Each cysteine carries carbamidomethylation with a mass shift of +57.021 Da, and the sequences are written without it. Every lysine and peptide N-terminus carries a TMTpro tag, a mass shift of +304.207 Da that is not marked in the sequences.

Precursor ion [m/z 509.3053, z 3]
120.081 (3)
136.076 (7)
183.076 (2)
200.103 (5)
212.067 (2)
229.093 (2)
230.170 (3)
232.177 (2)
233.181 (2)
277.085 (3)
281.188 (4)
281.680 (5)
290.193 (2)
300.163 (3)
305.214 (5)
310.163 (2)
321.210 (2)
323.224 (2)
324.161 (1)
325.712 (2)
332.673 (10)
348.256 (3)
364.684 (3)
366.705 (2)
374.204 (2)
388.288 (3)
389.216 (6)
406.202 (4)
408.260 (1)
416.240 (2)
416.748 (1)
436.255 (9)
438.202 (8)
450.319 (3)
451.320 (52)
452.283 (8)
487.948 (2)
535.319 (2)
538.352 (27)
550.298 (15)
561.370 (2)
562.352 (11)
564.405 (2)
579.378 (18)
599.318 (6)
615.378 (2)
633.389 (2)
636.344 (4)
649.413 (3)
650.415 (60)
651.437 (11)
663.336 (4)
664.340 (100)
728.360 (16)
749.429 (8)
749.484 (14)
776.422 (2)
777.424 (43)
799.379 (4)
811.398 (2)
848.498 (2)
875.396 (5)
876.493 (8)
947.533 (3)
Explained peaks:
| m/z | ion |
|---|---|
| 200.103 | internal-AQ |
| 229.093 | internal-NN |
| 281.680 | y(2)-17^2+ |
| 290.193 | y(2)^2+ |
| 305.214 | tag ion |
| 325.712 | y(3)^2+ |
| 408.260 | a(1) |
| 436.255 | b(1) |
| 451.320 | y(1) |
| 550.298 | b(2) |
| 561.370 | y(2)-18 |
| 562.352 | y(2)-17 |
| 579.378 | y(2) |
| 633.389 | y(3)-17 |
| 636.344 | a(3) |
| 650.415 | y(3) |
| 664.340 | b(3) |
| 749.429 | a(4) |
| 749.484 | y(4) |
| 777.424 | b(4) |
| 848.498 | a(5) |
| 876.493 | b(5) |
| 947.533 | b(6) |
Rank 1: MNNLVAQK
Match confidence: near certain, 99%
Mass error: -0.2 ppm | Intensity explained: 67% | Cleavages seen: 7 of 7 | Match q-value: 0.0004 | Protein match: Hydroxyacyl-coenzyme A dehydrogenase, mitochondrial (Hadh, Q61425) | Position in protein: 293-300 | Protein's organism: Mus musculus | Precursor neutral mass: 1524.894 Da | Specificity: one end was not made by the enzyme | Order not fixed by the main ion series: none

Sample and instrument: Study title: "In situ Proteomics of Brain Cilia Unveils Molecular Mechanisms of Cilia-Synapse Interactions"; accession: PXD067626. The specimen is from Mus musculus. Sample conditions: extract: streptavidin-enriched biotinylated proteins; fraction: fraction 9. The proteins had been digested by trypsin. Method used for fragmentation: HCD.